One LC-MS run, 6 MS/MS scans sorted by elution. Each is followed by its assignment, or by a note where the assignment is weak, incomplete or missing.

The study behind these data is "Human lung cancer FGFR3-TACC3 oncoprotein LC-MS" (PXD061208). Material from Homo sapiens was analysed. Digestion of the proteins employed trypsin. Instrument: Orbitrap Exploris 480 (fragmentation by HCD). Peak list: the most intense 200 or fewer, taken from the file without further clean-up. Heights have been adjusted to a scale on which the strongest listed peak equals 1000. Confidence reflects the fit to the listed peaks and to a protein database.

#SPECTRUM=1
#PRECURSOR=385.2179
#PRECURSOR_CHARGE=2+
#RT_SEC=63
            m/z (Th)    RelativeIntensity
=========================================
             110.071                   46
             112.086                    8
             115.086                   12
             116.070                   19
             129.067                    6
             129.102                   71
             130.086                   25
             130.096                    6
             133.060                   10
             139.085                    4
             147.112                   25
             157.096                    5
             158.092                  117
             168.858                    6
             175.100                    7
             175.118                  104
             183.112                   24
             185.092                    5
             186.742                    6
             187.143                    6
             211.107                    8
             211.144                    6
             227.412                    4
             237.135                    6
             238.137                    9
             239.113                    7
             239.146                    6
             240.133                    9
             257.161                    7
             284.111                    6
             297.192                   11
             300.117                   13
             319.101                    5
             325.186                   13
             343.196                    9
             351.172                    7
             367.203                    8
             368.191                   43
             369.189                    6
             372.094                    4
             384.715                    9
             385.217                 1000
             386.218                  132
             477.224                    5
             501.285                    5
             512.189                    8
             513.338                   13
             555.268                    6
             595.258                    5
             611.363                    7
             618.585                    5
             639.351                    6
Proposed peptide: no confident match

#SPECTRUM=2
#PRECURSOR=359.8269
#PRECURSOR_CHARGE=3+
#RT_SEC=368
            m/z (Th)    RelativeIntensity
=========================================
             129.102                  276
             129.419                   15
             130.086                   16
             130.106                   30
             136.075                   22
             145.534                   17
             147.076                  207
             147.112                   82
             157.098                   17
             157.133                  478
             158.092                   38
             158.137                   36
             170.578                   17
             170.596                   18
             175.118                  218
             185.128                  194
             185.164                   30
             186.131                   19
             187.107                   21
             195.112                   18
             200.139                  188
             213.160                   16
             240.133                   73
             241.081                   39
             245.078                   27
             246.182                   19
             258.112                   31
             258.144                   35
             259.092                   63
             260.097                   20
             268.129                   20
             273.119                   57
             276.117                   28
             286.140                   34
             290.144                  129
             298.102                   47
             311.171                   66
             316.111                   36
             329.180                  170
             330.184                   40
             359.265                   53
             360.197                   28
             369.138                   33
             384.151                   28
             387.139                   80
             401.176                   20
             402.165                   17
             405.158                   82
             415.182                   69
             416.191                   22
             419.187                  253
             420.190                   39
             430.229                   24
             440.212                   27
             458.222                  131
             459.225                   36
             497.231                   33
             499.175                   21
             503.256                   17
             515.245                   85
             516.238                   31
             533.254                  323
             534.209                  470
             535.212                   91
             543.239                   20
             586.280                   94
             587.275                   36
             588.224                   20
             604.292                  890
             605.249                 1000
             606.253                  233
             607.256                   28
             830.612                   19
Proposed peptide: unknown

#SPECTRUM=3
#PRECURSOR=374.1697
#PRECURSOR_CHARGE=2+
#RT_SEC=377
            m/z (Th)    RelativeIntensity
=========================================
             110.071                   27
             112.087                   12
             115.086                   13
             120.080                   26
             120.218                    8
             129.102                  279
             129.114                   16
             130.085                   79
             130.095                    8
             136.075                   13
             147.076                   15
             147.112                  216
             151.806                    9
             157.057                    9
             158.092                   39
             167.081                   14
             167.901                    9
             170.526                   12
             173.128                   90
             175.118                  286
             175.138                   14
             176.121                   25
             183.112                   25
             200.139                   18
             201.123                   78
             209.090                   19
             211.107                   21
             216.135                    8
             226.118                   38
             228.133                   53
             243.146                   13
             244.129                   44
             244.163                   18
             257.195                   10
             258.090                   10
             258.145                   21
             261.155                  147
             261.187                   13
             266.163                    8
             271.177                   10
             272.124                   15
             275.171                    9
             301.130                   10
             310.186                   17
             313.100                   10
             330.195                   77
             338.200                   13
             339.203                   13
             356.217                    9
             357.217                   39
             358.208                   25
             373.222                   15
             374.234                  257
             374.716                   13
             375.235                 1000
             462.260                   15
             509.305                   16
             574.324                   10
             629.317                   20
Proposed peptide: none found

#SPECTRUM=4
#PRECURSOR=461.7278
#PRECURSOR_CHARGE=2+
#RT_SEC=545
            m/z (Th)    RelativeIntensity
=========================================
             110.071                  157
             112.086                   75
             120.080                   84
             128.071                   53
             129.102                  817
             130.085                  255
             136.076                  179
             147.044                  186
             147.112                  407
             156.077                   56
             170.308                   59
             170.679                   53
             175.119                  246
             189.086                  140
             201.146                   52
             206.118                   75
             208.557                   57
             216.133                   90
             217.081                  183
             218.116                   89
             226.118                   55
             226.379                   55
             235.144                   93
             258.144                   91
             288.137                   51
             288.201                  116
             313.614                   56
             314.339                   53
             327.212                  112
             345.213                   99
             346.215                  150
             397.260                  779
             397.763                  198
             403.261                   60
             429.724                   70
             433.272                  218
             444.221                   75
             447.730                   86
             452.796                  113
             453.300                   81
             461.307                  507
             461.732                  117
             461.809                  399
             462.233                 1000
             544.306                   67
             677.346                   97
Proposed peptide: none found

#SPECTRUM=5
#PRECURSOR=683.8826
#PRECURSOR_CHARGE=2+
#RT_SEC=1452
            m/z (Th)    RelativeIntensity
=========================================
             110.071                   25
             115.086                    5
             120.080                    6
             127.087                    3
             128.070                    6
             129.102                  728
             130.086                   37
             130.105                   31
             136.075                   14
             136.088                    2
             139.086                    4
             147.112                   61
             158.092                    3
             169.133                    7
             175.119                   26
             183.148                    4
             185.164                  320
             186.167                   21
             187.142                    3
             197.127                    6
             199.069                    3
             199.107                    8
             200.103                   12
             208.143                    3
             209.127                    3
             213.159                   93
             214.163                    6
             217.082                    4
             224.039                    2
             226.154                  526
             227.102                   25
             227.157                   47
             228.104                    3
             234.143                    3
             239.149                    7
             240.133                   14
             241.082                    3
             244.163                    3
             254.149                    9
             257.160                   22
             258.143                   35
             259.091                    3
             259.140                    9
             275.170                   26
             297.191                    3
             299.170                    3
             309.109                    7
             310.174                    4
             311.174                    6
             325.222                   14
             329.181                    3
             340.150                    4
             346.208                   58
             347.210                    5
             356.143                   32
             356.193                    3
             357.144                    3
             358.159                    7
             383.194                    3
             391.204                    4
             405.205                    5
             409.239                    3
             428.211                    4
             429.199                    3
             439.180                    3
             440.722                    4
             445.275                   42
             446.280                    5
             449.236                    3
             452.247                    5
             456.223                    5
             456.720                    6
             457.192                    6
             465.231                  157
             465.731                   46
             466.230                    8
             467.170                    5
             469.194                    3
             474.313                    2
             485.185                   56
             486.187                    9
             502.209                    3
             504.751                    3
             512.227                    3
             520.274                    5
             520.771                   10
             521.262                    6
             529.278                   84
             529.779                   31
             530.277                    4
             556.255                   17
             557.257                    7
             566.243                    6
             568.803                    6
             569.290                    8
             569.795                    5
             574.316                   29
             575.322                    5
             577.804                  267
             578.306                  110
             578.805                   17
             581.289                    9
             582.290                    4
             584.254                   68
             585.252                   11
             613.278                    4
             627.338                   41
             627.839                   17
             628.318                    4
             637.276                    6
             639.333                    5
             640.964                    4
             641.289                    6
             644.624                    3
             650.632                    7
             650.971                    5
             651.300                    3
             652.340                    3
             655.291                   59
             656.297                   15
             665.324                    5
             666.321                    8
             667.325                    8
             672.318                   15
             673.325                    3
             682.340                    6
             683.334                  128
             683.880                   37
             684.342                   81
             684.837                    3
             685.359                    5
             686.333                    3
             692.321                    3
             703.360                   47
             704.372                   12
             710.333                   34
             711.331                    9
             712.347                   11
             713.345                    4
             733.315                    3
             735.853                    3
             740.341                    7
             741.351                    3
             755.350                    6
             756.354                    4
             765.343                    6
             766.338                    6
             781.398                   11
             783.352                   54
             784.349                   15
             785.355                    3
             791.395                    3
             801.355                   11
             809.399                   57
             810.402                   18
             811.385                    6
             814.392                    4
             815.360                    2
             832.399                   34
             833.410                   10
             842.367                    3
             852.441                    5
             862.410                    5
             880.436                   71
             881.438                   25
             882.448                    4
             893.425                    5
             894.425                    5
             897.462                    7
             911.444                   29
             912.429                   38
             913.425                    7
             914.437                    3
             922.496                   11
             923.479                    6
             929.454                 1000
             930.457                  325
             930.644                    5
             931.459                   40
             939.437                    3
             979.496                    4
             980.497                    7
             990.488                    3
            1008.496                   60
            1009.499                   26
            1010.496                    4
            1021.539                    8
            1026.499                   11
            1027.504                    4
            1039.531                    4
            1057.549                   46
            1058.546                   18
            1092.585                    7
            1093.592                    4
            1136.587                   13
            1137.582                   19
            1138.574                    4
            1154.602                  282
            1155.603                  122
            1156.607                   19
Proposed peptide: no reliable match

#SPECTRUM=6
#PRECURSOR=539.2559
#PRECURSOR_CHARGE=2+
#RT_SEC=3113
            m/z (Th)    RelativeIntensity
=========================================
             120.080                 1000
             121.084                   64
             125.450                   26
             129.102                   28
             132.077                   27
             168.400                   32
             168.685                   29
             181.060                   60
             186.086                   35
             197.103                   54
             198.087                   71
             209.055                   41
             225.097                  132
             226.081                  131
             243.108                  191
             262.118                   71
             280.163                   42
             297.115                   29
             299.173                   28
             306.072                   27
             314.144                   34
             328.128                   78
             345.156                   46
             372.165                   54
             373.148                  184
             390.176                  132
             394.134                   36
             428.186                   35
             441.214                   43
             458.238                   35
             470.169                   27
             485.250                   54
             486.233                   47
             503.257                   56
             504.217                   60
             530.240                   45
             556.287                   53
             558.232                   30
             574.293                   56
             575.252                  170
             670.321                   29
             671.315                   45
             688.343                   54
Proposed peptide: not identified